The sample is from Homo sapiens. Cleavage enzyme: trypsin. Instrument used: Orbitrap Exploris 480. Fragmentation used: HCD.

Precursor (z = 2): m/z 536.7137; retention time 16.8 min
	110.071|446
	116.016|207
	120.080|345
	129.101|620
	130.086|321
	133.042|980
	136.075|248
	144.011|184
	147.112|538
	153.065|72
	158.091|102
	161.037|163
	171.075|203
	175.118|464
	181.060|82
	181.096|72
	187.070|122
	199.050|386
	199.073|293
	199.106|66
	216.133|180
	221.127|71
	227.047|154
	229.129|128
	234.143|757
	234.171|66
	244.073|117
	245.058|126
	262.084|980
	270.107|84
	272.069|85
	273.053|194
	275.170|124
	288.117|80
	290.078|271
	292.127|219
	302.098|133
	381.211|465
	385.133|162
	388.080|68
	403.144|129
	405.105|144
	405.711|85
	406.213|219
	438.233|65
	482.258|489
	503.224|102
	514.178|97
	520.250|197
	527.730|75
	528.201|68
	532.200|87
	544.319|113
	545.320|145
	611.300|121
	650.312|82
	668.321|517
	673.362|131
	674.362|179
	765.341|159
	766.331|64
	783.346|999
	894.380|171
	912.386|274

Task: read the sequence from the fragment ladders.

At charge 2+, a precursor m/z of 536.7137 gives a neutral mass of 1071.413 Da.

y ladder, starting at 19.018 for water plus a proton, read from the C-terminus:
y1 147.112: +128.094 = K
y2 234.143: +87.031 = S
y3 381.211: +147.068 = F
y4 482.258: +101.047 = T
y5 611.300: +129.042 = E
y6 668.321: +57.021 = G
y7 783.346: +115.025 = D
y8 912.386: +129.040 = E
MH+ exceeds the last y ion by 160.03, corresponding to C(+57.02)

Reading from the N-terminal end, the b series starts at a proton (1.007):
b2 290.078: +289.071 = a gap, perhaps C(+57.02) + E
b3 405.105: +115.027 = D

The matching sequence is C(cam)EDGETFSK, which has a calculated mass of 1071.418 Da.

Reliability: very strong
Labelled peaks: immonium F (120.08), y1-H2O (129.10), y1-NH3 (130.09), a1 (133.04), y1 (147.11), internal-GE (187.07), y2-H2O (216.13), y2 (234.14), a2 (262.08), internal-GET-H2O (270.11), b2-H2O (272.07), internal-GET (288.12), b2 (290.08), internal-EDG (302.10), y3 (381.21), internal-DGET (403.14), b3 (405.11), y4 (482.26), prec-NH3 2+ (528.20), y5 (611.30), y6-H2O (650.31), y6 (668.32), y7-H2O (765.34), y7 (783.35), y8-H2O (894.38), y8 (912.39)